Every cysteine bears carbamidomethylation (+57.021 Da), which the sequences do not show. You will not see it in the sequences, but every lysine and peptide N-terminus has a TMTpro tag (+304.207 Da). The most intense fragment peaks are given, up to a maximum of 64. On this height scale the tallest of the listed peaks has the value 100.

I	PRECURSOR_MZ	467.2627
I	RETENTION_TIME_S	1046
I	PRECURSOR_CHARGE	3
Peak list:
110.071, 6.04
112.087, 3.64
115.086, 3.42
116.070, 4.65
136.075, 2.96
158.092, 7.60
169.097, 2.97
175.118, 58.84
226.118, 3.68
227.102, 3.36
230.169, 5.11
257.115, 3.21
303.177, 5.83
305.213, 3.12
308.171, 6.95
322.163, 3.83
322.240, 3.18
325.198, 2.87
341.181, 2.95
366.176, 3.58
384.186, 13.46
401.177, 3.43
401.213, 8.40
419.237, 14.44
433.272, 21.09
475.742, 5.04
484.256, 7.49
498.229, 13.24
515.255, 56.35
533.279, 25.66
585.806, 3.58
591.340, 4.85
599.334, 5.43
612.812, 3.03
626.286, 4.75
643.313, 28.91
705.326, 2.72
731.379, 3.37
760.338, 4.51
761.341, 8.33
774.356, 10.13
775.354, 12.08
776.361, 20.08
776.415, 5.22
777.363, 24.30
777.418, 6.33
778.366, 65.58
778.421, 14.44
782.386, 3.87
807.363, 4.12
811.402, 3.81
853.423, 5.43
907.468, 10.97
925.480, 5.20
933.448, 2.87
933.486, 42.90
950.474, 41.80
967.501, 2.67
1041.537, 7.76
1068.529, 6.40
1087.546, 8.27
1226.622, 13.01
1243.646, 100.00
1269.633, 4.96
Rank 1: QPARPQNER
Conf.: 0.85
Also possible: QPARQPNER 0.05
The order of two neighbouring residues is in doubt.
Calculated monoisotopic mass: 1398.7652 Da
Explained intensity: 26%
Cleavages seen: 3 of 8
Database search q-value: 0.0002
Protein match: Phosphofurin acidic cluster sorting protein 2 (Pacs2, Q3V3Q7)
Residues: 413-421
Measured neutral mass: 1398.766 Da
Fragment assignments, taking the likeliest candidate:
175.118	y1+
950.474	y8-NH3+
643.313	y5+
433.272	b1+
158.092	y1-NH3+
484.256	y8++
853.423	y7-NH3+
475.742	y8-NH3++
626.286	y5-NH3+
782.386	y6-NH3+
322.163	y5++
112.087	Imm-R-NH3
401.177	y3-NH3+
305.213	intact tag
325.198	internal PAR
967.501	y8+

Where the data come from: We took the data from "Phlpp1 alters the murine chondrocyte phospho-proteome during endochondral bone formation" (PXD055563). Sampled organism(s): Mus musculus. Conditions of this sample: material: chondrocytes; extract: total protein (unenriched); fraction: 05. Protease: trypsin. The experiment used Orbitrap Fusion Lumos as its mass spectrometer.